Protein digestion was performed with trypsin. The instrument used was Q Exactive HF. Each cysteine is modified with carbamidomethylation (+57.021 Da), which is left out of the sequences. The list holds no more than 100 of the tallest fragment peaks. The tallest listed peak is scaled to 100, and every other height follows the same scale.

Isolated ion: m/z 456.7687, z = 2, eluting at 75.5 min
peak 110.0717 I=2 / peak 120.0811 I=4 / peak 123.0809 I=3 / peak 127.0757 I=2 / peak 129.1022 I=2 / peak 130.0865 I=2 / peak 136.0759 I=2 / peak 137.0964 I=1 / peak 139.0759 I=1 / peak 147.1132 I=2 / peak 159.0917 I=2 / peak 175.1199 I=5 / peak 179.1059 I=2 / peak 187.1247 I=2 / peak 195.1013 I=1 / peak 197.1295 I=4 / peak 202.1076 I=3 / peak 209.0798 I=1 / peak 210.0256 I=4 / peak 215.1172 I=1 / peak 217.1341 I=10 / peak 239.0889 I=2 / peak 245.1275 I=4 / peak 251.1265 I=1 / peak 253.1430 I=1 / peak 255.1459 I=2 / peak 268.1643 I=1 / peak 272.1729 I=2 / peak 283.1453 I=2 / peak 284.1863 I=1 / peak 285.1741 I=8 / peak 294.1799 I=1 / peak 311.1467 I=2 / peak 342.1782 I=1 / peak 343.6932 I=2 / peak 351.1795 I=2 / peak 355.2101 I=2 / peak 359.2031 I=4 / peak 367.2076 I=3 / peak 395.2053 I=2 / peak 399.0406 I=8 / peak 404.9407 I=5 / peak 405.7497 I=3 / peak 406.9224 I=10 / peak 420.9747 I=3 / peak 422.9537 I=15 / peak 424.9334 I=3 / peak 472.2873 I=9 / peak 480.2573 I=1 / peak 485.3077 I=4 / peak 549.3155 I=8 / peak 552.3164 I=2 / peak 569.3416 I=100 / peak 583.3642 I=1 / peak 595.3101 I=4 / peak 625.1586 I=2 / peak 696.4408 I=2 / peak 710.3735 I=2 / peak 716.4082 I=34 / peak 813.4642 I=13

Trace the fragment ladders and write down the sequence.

The precursor has m/z 456.7687 and charge 2+, which gives a neutral mass of 911.523 Da.

The y-ion series, read from the C-terminus, with a start of 19.018 (water plus a proton):
y1 175.1199: +156.1021 = R
y2 272.1729: +97.0530 = P
y3 359.2031: +87.0302 = S
y4 472.2873: +113.0842 = L/I
y5 569.3416: +97.0543 = P
y6 716.4082: +147.0666 = F
y7 813.4642: +97.0560 = P
Mass difference, last y ion to MH+: 99.07 = V

Matched peptide: VPFPLSPR. Calculated mass: 911.523 Da. The masses do not tell L from I, so that choice is not read from the ladders.

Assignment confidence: almost certain
Assignments:
175.12	y1
272.17	y2
359.20	y3
472.29	y4
569.34	y5
285.17	y5^2+
716.41	y6
813.46	y7
197.13	b2
255.15	y2-NH3
342.18	y3-NH3
552.32	y5-NH3
217.13	internal PF-CO
245.13	internal PF
120.08	immonium F